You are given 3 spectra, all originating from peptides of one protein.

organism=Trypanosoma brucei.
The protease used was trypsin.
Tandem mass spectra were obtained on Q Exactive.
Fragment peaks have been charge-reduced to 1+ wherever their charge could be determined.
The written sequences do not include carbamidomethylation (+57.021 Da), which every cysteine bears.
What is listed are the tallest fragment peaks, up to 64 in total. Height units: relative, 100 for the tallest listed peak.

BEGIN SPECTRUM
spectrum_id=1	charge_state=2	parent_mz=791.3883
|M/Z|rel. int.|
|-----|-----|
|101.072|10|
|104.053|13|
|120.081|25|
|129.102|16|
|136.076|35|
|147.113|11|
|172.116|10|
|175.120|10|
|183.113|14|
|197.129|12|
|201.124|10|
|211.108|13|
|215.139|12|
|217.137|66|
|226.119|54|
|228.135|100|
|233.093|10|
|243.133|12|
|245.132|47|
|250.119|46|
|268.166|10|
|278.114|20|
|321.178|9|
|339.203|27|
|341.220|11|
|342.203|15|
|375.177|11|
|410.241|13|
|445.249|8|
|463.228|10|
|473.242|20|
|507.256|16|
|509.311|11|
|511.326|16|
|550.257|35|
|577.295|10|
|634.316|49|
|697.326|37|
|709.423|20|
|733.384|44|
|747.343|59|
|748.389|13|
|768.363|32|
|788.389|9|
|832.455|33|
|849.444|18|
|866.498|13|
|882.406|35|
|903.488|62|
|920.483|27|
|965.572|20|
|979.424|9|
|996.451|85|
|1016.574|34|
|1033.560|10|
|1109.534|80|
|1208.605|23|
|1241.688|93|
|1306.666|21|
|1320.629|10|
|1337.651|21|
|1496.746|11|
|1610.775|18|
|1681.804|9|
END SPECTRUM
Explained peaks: 175.12 = y1 +R, 463.23 = y4 +SNS, 550.26 = y5 +S, 697.33 = y6 +F, 768.36 = y7 +A, 882.41 = y8 +N, 996.45 = y9 +N, 1109.53 = y10 +L, 1208.61 = y11 +V, 1337.65 = y12 +E, 245.13 = b2 +ML, 473.24 = b4 +EV, 1320.63 = b12, 979.42 = y9-NH3, 217.14 = a2, 445.25 = a4, 342.20 = int LEV, 104.05 = imm(M), 120.08 = imm(F)
Candidate: MLEVLNNAFSSNSR
Estimated confidence: very high

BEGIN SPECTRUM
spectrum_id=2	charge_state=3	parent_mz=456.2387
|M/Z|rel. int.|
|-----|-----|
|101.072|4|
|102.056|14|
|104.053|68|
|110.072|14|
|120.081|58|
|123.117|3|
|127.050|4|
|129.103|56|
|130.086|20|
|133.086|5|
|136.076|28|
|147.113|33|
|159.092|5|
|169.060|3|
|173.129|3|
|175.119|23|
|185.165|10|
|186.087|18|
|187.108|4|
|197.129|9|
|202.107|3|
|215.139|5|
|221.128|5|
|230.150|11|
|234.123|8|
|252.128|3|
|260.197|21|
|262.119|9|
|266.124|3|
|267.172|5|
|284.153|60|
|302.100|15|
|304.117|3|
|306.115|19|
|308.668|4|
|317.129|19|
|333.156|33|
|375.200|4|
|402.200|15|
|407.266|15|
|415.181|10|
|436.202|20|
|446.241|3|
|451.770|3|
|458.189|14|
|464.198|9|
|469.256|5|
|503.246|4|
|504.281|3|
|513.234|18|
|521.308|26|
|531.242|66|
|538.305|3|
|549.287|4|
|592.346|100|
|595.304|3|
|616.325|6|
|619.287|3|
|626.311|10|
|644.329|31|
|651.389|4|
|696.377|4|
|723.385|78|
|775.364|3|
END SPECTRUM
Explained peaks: 147.11 = y1 +K, 260.20 = y2 +L, 407.27 = y3 +F, 521.31 = y4 +N, 592.35 = y5 +A, 723.39 = y6 +M, 230.15 = b2 +TK, 402.20 = b4 +GD, 531.24 = b5 +E, 266.12 = b5 2+, 644.33 = b6 +I, 775.36 = b7 +M, 129.10 = y1-H2O, 130.09 = y1-NH3, 504.28 = y4-NH3, 513.23 = b5-H2O, 626.31 = b6-H2O, 503.25 = a5, 186.09 = int AN, 234.12 = int NF-CO, 262.12 = int NF, 302.10 = int GDE, 317.13 = int MAN, 333.16 = int ANF, 375.20 = int NFL, 415.18 = int GDEI, 446.24 = int ANFL, 464.20 = int MANF, 102.06 = imm(E), 104.05 = imm(M), 120.08 = imm(F)
Candidate: TKGDEIMANFLK
Estimated confidence: very high

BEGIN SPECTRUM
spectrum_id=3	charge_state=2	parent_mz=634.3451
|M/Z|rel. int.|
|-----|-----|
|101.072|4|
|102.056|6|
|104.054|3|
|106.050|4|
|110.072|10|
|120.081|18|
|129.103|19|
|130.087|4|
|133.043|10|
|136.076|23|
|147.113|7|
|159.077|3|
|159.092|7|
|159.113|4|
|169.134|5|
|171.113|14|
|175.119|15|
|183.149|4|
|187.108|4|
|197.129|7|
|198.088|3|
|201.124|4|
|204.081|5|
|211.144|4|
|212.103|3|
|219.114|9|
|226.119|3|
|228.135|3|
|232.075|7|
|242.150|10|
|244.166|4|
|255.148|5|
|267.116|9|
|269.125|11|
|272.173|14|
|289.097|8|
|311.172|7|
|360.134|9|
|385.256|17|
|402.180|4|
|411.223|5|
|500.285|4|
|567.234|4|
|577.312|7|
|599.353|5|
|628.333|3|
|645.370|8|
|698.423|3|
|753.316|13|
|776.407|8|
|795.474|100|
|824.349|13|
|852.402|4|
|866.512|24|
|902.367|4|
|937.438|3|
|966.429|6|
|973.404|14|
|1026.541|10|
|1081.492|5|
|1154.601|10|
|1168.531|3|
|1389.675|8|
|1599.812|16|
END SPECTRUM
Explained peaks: 175.12 = y1 +R, 272.17 = y2 +P, 385.26 = y3 +I, 500.29 = y4 +D, 599.35 = y5 +V, 698.42 = y6 +V, 795.47 = y7 +P, 866.51 = y8 +A, 1026.54 = y9 +C, 1154.60 = y11 +GA, 171.11 = b2 +IG, 242.15 = b3 +A, 402.18 = b4 +C, 255.15 = y2-NH3, 289.10 = int GAC, 360.13 = int GACA, 411.22 = int PVVD, 133.04 = imm(C(cam))
Candidate: IGACAPVVDIPR
Estimated confidence: very high

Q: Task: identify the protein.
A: Uncharacterized protein (Tb10.61.3130, Q388M0).

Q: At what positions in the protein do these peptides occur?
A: MLEVLNNAFSSNSR (495-508), IGACAPVVDIPR (566-577), TKGDEIMANFLK (621-632).

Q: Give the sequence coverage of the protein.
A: 38 of 680 residues; coverage 6%.